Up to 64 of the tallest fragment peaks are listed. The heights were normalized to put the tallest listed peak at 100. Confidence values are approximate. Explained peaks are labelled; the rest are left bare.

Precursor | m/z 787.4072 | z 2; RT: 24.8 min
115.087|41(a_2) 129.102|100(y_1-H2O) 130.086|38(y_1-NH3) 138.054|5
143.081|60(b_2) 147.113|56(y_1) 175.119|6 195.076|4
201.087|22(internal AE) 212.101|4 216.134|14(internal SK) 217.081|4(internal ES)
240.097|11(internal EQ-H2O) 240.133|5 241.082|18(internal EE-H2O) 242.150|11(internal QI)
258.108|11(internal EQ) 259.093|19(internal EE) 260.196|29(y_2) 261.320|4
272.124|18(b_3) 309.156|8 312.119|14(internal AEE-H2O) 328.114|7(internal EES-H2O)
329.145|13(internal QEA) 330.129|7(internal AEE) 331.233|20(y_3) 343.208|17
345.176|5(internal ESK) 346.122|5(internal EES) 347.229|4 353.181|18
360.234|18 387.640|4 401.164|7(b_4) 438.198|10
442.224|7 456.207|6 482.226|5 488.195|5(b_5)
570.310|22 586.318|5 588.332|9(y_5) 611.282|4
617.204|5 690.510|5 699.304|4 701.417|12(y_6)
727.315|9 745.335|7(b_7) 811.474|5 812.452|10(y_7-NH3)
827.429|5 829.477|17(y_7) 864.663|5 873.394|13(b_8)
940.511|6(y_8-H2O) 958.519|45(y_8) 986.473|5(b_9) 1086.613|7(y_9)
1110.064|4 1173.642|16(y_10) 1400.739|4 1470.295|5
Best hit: AAEESKEQIQEALK 99%
Mods: none; Molecular formula: C66H112N18O26; Error: +0.2 ppm; Matched intensity: 77%; Protein: Cell division protein FtsZ (ftsZ, A0A0B6AKV2); Location: 81-94; Species: Priestia megaterium; Precursor neutral mass: 1572.800 Da

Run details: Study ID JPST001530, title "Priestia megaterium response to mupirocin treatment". The analysed material came from Priestia megaterium NBRC 15308 = ATCC 14581. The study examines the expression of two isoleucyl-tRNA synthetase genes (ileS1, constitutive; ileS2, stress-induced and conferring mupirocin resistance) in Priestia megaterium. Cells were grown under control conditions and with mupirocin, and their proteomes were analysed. Digest: trypsin. MS/MS acquired on Q Exactive.